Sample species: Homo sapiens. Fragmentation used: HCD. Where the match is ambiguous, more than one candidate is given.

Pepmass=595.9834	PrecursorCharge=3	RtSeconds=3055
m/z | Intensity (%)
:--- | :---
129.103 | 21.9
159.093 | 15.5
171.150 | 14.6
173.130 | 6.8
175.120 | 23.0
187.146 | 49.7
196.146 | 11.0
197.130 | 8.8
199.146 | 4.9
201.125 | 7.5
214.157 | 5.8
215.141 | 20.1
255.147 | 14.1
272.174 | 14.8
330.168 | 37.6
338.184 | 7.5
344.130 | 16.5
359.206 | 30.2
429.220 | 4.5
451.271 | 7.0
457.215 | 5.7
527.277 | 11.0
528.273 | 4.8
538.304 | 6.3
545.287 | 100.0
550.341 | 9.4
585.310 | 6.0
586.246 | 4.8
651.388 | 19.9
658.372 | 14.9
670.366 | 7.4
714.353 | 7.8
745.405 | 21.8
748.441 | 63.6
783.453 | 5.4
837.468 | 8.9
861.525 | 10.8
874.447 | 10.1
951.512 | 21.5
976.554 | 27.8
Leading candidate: VVKPMDIEESIWSPR
Certainty: very strong
Calculated monoisotopic mass: 1784.9131 Da
Protein's organism: Homo sapiens
Measured neutral mass: 1784.928 Da
Residues the ladder does not order: K3-D6
Peaks accounted for: 159.093 (imm W), 171.150 (a2), 173.130 (internal-SI-CO), 175.120 (y1), 199.146 (b2), 201.125 (internal-SI), 255.147 (y2-NH3), 272.174 (y2), 330.168 (internal-ESI), 344.130 (internal-PMD), 359.206 (y3), 457.215 (internal-PMDI), 527.277 (y4-H2O), 545.287 (y4), 658.372 (y5), 670.366 (b6), 745.405 (y6), 783.453 (b7), 874.447 (y7)